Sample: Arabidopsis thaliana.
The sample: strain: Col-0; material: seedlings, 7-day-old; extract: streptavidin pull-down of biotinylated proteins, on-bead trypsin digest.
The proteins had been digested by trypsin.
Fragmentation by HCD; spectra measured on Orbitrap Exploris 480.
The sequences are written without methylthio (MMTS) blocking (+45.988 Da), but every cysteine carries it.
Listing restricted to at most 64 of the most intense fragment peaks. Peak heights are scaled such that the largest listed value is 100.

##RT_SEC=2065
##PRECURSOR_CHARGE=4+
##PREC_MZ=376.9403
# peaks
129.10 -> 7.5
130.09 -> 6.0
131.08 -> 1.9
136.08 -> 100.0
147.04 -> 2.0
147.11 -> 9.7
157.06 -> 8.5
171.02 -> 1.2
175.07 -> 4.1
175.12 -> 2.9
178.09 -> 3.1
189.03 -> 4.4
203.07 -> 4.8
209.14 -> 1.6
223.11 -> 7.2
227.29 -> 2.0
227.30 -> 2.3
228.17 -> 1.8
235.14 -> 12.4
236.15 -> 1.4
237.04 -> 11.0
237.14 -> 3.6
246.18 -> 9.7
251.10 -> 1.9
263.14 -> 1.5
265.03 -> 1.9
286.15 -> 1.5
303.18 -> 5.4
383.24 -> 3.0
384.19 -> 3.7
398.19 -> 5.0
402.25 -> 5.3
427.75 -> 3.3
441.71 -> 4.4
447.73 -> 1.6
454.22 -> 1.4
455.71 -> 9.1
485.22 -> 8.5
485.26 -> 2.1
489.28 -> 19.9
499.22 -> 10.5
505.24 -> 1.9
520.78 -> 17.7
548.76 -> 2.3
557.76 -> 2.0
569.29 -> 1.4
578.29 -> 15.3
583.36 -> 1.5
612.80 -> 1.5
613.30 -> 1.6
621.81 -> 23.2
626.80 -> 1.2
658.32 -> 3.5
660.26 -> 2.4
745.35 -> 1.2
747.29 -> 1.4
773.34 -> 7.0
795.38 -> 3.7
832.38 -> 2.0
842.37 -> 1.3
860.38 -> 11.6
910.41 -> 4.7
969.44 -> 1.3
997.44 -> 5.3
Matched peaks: 136.08 [Imm-Y]; 621.81 [y11++]; 520.78 [y9++]; 578.29 [y10++]; 235.14 [a2]; 246.18 [y2]; 147.11 [y1]; 129.10 [y1-H2O]; 223.11 [YS-CO internal]; 130.09 [y1-NH3]; 203.07 [SD internal]; 175.07 [SD-CO internal]; 237.14 [HV internal]; 427.75 [y7++]; 383.24 [y3]; 485.26 [y8++]; 251.10 [YS internal]; 228.17 [y2-H2O]; 209.14 [HV-CO internal]; 613.30 [y11-H2O++ 13C]; 263.14 [b2]; 612.80 [y11-H2O++]; 583.36 [y5]; 569.29 [y10-H2O++]
Peptide call: VYSDADRDSLHVK, probability 99%
Elemental formula: C64H101N19O23
Theoretical neutral mass: 1503.7318 Da
Precursor error: +0.2 ppm
Bonds covered: 9 of 12
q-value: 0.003
Observed mass: 1503.732 Da
Order not fixed by the main ion series: V1-Y2, R7-D8, S9-L10